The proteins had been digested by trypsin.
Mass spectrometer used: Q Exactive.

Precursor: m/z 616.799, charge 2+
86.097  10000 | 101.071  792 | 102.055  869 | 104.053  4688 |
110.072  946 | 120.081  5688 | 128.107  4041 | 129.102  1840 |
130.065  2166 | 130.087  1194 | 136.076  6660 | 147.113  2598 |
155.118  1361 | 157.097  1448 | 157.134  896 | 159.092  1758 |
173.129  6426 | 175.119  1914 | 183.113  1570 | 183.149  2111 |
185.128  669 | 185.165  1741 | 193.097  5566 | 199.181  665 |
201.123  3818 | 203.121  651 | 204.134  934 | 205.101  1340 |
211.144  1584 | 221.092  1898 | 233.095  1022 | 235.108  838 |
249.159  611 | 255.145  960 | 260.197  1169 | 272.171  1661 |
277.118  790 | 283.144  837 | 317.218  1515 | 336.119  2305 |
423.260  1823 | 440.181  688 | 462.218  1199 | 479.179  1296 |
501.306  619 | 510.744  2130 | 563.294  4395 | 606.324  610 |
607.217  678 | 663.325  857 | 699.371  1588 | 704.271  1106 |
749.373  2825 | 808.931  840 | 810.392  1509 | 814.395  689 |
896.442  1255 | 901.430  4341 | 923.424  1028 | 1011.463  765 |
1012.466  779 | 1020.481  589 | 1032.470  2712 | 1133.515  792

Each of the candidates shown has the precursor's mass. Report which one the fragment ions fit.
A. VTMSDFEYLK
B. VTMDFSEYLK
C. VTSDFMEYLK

Best fit: A
Matched b and y ions by option: 9 for A, 7 for B and 6 for C.

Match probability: 99%
Assigned peaks:
86.097	immonium L/I
102.055	immonium E
104.053	immonium M
120.081	immonium F
129.102	y1-18
130.087	y1-17
136.076	immonium Y
147.113	y1
173.129	a2
183.113	b2-18
201.123	b2
205.101	int(TM-28)
233.095	int(TM)
260.197	y2
277.118	int(FE)
423.260	y3
440.181	int(FEY)
479.179	int(SDFE)
699.371	y5
814.395	y6
901.430	y7
1032.470	y8
1133.515	y9